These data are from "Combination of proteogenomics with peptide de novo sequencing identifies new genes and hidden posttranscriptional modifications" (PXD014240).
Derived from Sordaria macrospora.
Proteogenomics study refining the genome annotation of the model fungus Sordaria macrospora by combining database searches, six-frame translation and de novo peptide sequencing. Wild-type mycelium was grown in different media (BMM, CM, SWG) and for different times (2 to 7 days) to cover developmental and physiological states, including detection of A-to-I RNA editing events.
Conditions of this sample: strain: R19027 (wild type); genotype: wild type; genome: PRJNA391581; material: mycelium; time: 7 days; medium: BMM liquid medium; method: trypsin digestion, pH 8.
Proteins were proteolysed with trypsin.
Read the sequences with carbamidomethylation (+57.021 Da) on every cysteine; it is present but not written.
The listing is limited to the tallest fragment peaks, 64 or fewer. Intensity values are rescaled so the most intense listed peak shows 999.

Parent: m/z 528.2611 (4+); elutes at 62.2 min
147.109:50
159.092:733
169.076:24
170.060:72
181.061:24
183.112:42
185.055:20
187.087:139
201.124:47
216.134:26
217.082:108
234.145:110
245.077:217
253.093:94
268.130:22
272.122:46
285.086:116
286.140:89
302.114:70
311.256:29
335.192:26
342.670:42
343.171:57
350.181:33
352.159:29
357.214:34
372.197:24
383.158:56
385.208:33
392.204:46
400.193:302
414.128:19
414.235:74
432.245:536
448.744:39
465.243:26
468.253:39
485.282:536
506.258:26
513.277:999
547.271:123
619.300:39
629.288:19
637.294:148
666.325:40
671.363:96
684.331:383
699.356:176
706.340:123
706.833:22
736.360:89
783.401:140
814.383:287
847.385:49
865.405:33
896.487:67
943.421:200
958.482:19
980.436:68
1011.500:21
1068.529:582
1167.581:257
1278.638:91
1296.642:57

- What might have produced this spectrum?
  RGEGLWDEVGDLVHDPTSK, 99%

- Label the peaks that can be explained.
  216.134 y2-H2O, 217.082 internal DE-CO, 234.145 y2, 245.077 internal DE, 253.093 internal HD, 268.130 internal EVG-H2O, 272.122 internal VGD, 286.140 internal EVG, 302.114 internal WD, 335.192 y3, 342.670 y6^2+, 343.171 b3, 350.181 b6^2+, 352.159 internal VHD, 372.197 a4, 385.208 internal VGDL, 392.204 y7^2+, 400.193 b4, 414.235 y4-H2O, 432.245 y4, 448.744 y8^2+, 465.243 internal DLVH, 485.282 a5, 506.258 y9^2+, 513.277 b5, 547.271 y5, 666.325 y6-H2O, 671.363 a6, 684.331 y6, 699.356 b6, 706.340 y13^2+, 783.401 y7, 814.383 b7, 896.487 y8, 943.421 b8, 1011.500 y9, 1068.529 y10, 1278.638 y12-H2O, 1296.642 y12